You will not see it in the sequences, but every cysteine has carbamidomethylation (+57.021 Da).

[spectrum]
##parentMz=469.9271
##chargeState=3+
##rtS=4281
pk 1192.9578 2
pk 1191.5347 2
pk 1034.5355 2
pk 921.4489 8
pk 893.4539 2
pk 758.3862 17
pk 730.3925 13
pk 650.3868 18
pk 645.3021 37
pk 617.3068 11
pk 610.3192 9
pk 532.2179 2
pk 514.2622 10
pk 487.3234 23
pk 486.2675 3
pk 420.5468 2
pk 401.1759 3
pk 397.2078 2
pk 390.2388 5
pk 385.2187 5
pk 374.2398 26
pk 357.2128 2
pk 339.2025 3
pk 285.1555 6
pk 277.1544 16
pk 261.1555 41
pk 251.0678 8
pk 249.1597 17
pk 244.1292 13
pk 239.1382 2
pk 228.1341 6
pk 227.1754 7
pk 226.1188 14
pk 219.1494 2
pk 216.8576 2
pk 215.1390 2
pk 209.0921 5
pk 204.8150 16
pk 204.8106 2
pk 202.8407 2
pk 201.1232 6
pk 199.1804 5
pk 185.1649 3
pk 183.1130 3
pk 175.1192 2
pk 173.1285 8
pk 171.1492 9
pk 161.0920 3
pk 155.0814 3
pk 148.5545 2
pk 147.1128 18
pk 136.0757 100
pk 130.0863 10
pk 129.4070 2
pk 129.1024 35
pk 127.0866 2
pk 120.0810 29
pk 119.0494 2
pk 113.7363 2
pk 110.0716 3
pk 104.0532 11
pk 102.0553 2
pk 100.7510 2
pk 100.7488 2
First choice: LDREMLYLLNK, 0.99
Modifications: none
Formula: C63H106N16O18S
Mass error: +0.2 ppm
Explained intensity: 75%
Cleavages seen: 8 of 10
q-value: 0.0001
Fragment matches:
- imm(E), 102.0553
- imm(M), 104.0532
- y_1-H2O, 129.1024
- y_1-NH3, 130.0863
- imm(Y), 136.0757
- y_1, 147.1128
- internal LL-CO, 199.1804
- a_2, 201.1232
- internal LL, 227.1754
- internal LN, 228.1341
- y_2-NH3, 244.1292
- internal LY-CO, 249.1597
- y_2, 261.1555
- internal LY, 277.1544
- y_3-NH3, 357.2128
- y_3, 374.2398
- b_3, 385.2187
- internal LYL, 390.2388
- internal DRE, 401.1759
- a_4, 486.2675
- y_4, 487.3234
- b_4, 514.2622
- internal DREM, 532.2179
- a_5, 617.3068
- b_5, 645.3021
- y_5, 650.3868
- a_6, 730.3925
- b_6, 758.3862
- a_7, 893.4539
- b_7, 921.4489
- b_8, 1034.5355

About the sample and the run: The sample was digested using trypsin. The peptides were measured on Q Exactive.